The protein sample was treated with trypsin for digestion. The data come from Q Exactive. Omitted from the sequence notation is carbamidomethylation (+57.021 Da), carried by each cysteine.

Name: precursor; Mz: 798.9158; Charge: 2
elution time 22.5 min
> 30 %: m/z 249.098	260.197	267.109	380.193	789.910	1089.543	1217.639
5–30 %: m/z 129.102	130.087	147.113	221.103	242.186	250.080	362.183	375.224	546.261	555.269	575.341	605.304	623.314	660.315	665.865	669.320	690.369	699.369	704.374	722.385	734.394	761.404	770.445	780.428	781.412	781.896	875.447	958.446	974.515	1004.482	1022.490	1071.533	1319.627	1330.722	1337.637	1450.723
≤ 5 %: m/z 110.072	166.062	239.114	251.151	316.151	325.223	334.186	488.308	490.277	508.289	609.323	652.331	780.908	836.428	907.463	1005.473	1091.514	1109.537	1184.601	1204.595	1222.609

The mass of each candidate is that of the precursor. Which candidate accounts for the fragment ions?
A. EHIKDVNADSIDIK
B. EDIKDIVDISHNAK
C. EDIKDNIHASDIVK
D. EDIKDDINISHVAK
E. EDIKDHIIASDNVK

The answer is EHIKDVNADSIDIK, option A. Number of matched b and y ions: 28 for A, 4 for B, 3 for C, 4 for D and 3 for E.

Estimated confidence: almost certain
Annotation: 147.113 -> y1 | 260.197 -> y2 | 375.224 -> y3 | 488.308 -> y4 | 575.341 -> y5 | 690.369 -> y6 | 761.404 -> y7 | 875.447 -> y8 | 974.515 -> y9 | 1089.543 -> y10 | 1217.639 -> y11 | 609.323 -> y11++ | 1330.722 -> y12 | 665.865 -> y12++ | 734.394 -> y13++ | 267.109 -> b2 | 380.193 -> b3 | 508.289 -> b4 | 623.314 -> b5 | 722.385 -> b6 | 836.428 -> b7 | 907.463 -> b8 | 1022.490 -> b9 | 555.269 -> b10++ | 1222.609 -> b11 | 1337.637 -> b12 | 669.320 -> b12++ | 1450.723 -> b13 | 129.102 -> y1-H2O | 130.087 -> y1-NH3 | 242.186 -> y2-H2O | 1071.533 -> y10-H2O | 249.098 -> b2-H2O | 362.183 -> b3-H2O | 490.277 -> b4-H2O | 605.304 -> b5-H2O | 704.374 -> b6-H2O | 1004.482 -> b9-H2O | 1005.473 -> b9-NH3 | 1091.514 -> b10-H2O | 546.261 -> b10-H2O++ | 1204.595 -> b11-H2O | 1319.627 -> b12-H2O | 660.315 -> b12-H2O++ | 239.114 -> a2 | 789.910 -> precursor-H2O++ | 251.151 -> int(HI) | 316.151 -> int(DSI) | 110.072 -> Imm-H